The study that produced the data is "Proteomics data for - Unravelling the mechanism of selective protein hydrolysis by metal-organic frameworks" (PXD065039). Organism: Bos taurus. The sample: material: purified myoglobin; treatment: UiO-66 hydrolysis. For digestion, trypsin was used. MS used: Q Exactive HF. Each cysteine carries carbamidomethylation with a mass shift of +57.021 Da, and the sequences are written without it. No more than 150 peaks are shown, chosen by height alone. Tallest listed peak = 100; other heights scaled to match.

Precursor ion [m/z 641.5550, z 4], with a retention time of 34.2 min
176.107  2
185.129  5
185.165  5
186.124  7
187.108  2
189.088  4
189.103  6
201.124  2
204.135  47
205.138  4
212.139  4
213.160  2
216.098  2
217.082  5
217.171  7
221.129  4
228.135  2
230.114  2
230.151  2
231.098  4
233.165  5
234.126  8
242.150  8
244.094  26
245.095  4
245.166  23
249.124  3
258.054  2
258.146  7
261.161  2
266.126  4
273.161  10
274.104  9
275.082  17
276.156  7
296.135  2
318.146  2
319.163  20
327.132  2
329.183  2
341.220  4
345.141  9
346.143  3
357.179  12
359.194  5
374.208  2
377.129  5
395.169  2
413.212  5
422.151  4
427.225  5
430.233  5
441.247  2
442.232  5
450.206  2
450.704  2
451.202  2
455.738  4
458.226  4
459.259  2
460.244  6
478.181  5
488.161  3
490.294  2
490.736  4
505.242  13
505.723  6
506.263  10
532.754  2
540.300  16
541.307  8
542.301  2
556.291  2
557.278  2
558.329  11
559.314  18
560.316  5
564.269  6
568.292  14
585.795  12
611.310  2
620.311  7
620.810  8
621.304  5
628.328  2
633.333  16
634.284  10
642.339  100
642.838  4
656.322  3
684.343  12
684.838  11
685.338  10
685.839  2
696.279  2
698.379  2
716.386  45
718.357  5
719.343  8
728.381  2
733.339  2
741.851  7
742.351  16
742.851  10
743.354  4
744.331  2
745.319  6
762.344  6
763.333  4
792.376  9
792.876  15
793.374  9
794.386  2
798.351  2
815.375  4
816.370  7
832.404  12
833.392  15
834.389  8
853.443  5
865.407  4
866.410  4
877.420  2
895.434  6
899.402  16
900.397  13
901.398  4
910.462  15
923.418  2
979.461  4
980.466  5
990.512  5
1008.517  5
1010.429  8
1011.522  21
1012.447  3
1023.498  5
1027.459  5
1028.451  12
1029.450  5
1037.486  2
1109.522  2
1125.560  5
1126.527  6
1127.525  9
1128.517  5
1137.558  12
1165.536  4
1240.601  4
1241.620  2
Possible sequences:
1) KTQTVCNFTDGALVQ[Deamidated]HQEWDGK	45%
2) KTQ[Deamidated]TVCNFTDGALVQHQEWDGK	40%
3) KTQTVCN[Deamidated]FTDGALVQHQEWDGK	10%
The doubt is over which residue is modified.
Precursor neutral mass: 2562.191 Da
Fragment annotation, assuming the first: y(2) at 204.135 | y(3) at 319.163 | y(4) at 505.242 | y(5) at 634.284 | y(6) at 762.344 | y(7) at 899.402 | y(7)^2 at 450.206 | y(8) at 1028.451 | y(9) at 1127.525 | y(9)^2 at 564.269 | y(10) at 1240.601 | y(10)^2 at 620.810 | y(11)^2 at 656.322 | y(13)^2 at 742.351 | y(14)^2 at 792.876 | y(16)^2 at 923.418 | b(2) at 230.151 | b(4) at 459.259 | b(5) at 558.329 | b(6) at 718.357 | b(7) at 832.404 | b(8) at 979.461 | y(2)-H2O at 186.124 | y(2)-NH3 at 187.108 | y(6)-H2O at 744.331 | y(6)-NH3 at 745.319 | y(8)-H2O at 1010.429 | y(8)-H2O^2 at 505.723 | y(9)-H2O at 1109.522 | y(13)-H2O^2 at 733.339 | b(2)-H2O at 212.139 | b(4)-H2O at 441.247 | b(4)-NH3 at 442.232 | b(4)-H2O^2 at 221.129 | b(7)-NH3 at 815.375 | int(GAL) at 242.150 | int(DGA) at 244.094 | int(TDG) at 274.104 | int(QTV) at 329.183 | int(GALV) at 341.220 | int(TDGA) at 345.141 | int(DGAL) at 357.179 | int(Q[Deamidated]HQ) at 395.169 | int(CNF) at 422.151 | int(TQTV) at 430.233 | y(2) isotope at 205.138 | int(DGA) isotope at 245.095 | int(TDGA) isotope at 346.143 | y(13)^2 isotope at 742.851 | y(13)^2 2nd isotope at 743.354 | y(14)^2 isotope at 793.374 | y(7) isotope at 900.397 | y(7) 2nd isotope at 901.398 | b(8) isotope at 980.466 | y(8) isotope at 1029.450